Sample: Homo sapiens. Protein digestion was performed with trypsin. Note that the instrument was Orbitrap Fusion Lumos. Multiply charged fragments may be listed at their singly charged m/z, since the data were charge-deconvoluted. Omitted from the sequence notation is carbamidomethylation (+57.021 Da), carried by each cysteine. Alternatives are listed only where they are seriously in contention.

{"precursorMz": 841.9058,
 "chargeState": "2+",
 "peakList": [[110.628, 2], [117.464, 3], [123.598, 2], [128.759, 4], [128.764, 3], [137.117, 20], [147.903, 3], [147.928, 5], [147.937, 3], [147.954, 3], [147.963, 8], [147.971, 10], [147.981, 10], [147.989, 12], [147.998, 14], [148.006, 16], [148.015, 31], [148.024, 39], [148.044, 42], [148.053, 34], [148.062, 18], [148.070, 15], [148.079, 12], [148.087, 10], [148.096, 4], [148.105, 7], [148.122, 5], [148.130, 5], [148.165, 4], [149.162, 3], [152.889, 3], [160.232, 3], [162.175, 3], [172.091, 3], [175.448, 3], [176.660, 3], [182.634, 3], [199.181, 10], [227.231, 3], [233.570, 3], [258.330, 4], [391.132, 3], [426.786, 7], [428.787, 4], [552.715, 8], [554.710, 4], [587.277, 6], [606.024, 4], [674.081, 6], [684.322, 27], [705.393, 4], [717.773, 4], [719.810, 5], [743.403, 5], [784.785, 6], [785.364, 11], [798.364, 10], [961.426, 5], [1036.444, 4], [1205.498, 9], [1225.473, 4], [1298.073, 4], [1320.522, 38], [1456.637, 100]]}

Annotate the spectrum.
137.117 y1-H2O; 199.181 a2; 684.322 y6; 719.810 y12-H2O^2; 785.364 y13^2; 798.364 y7; 961.426 y8; 1205.498 y10; 1320.522 y11; 1456.637 y12

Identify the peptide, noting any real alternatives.
LIK[+8.0142]DDEYNPCQGSK[+8.0142]
Certainty: confident
Alternatives: none

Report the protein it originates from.
Tyrosine-protein kinase Fgr (FGR, P09769), residues 406 to 419.

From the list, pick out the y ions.
y6, y7, y8, y10, y11, y12 and y13.

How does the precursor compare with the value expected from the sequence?
The theoretical m/z is 841.9049, which gives an error of +1.1 ppm.